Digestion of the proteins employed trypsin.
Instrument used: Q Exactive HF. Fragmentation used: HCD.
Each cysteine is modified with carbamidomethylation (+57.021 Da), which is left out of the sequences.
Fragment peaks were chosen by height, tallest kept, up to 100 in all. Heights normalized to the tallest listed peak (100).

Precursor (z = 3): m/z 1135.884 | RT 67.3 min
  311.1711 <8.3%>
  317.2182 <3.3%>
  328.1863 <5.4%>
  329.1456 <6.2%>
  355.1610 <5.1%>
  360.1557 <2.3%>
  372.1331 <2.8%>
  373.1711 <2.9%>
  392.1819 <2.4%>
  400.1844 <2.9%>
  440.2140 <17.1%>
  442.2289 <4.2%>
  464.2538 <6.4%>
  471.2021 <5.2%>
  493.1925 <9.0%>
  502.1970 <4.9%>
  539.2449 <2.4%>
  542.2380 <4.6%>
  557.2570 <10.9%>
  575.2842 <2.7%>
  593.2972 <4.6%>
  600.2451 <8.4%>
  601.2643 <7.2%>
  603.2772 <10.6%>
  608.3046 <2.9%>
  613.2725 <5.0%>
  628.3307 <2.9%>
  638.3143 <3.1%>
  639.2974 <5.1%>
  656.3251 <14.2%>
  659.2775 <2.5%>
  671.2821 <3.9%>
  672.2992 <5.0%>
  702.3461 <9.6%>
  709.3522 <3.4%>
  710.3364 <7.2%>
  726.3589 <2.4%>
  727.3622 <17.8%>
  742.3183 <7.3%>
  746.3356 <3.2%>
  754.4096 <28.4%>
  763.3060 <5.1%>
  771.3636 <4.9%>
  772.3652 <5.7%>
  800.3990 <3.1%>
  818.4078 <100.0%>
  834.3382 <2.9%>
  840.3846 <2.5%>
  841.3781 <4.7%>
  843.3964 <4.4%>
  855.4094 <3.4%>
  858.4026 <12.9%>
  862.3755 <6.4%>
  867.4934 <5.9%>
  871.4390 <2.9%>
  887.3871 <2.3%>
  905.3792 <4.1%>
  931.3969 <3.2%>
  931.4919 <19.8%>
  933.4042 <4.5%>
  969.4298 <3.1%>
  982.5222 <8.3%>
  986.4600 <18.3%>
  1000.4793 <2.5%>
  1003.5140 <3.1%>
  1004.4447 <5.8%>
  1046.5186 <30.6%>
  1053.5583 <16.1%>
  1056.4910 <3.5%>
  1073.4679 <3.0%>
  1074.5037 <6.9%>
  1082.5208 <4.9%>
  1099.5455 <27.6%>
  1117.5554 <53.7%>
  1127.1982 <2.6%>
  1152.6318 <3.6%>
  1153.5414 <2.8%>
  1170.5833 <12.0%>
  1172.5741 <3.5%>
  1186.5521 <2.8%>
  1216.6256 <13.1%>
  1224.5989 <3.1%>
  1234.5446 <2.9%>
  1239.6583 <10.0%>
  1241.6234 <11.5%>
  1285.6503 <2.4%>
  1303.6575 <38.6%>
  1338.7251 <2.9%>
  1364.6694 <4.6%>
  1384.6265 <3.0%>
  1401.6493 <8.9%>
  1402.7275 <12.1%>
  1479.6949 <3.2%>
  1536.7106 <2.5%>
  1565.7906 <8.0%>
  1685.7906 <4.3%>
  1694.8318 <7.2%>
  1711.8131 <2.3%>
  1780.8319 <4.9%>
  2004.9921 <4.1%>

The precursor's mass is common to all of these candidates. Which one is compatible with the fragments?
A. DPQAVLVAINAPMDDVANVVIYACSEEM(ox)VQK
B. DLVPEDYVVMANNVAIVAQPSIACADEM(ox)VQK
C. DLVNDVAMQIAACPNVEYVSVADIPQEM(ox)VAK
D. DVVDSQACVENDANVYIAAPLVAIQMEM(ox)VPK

C, which is DLVNDVAMQIAACPNVEYVSVADIPQEM(ox)VAK. Totals of matched b and y ions: 2 for A, 1 for B, 25 for C and 1 for D.

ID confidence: 0.99
Peaks accounted for: internal PNV (311.1711) | y3 (317.2182) | b3 (328.1863) | internal VND (329.1456) | internal PQE (355.1610) | internal CPN (372.1331) | internal SVAD (373.1711) | internal VEY (392.1819) | internal NDVA (400.1844) | internal PNVE (440.2140) | b4 (442.2289) | y4 (464.2538) | internal CPNV (471.2021) | internal PQEM(ox) (502.1970) | b5-H2O (539.2449) | b5 (557.2570) | y5-H2O (575.2842) | y5 (593.2972) | internal PQEM(ox)V (601.2643) | internal PNVEY (603.2772) | a6 (628.3307) | b6-H2O (638.3143) | b6-NH3 (639.2974) | b6 (656.3251) | internal PQEM(ox)VA (672.2992) | internal PNVEYV (702.3461) | b7-H2O (709.3522) | b7-NH3 (710.3364) | b7 (727.3622) | y7-CH4SO (754.4096) | y7-H2O (800.3990) | y7 (818.4078) | b8-H2O (840.3846) | b8-NH3 (841.3781) | b8 (858.4026) | y8-CH4SO (867.4934) | y8 (931.4919) | b9-NH3 (969.4298) | y9-CH4SO (982.5222) | b9 (986.4600) | y9 (1046.5186) | y10-CH4SO (1053.5583) | y19-NH3++ (1074.5037) | b10-NH3 (1082.5208) | b10 (1099.5455) | y10 (1117.5554) | y11-CH4SO (1152.6318) | b11 (1170.5833) | y11 (1216.6256) | b12-NH3 (1224.5989) | y12-CH4SO (1239.6583) | b12 (1241.6234) | y12-H2O (1285.6503) | y12 (1303.6575) | y13-CH4SO (1338.7251) | b13-NH3 (1384.6265) | b13 (1401.6493) | y13 (1402.7275) | y14 (1565.7906) | y15 (1694.8318) | b16 (1711.8131) | y18 (2004.9921)